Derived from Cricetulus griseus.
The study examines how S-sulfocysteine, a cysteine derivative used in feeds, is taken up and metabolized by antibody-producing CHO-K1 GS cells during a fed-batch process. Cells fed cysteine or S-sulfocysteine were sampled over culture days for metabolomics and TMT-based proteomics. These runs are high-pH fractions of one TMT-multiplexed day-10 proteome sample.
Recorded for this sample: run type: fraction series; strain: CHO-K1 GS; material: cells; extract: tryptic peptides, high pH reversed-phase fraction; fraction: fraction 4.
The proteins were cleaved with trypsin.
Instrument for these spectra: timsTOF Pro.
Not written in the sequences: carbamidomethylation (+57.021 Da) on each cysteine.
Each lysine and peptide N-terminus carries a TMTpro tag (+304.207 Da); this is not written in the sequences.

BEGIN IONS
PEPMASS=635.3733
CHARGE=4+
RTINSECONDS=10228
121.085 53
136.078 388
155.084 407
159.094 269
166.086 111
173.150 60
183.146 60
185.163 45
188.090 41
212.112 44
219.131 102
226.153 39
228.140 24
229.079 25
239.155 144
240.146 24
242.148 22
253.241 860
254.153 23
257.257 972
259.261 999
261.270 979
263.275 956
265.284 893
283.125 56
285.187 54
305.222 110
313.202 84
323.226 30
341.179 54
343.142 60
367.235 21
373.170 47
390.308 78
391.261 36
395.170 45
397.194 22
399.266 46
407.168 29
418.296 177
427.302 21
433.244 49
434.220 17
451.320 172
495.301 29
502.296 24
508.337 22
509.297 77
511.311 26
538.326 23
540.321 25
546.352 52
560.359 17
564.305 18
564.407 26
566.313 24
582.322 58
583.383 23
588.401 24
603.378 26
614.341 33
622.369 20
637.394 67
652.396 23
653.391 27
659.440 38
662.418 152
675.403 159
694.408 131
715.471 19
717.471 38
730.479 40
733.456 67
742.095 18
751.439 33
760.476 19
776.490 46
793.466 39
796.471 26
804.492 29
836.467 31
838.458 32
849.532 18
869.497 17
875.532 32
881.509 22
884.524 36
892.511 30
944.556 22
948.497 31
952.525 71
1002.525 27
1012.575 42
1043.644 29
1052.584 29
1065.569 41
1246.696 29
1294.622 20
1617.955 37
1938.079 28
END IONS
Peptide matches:
1) LQEYNIPGVIQSVVGWK [0.90]
Modifications: only the fixed ones
Calculated monoisotopic mass: 2537.4503 Da
Share of listed intensity explained: 15%
Bond coverage: 8 of 16
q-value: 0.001
Precursor neutral mass: 2537.464 Da
Residues the ladder does not order: N5-I6, P7-V14
Peak identities: Y immonium (136.078), W immonium (159.094), a1+ (390.308), b1+ (418.296), y1+ (451.320), b2+ (546.352), y2+ (637.394), b3+ (675.403), y3+ (694.408), b4+ (838.458), y5-NH3+ (875.532), y16-NH3++ (1052.584), b6+ (1065.569)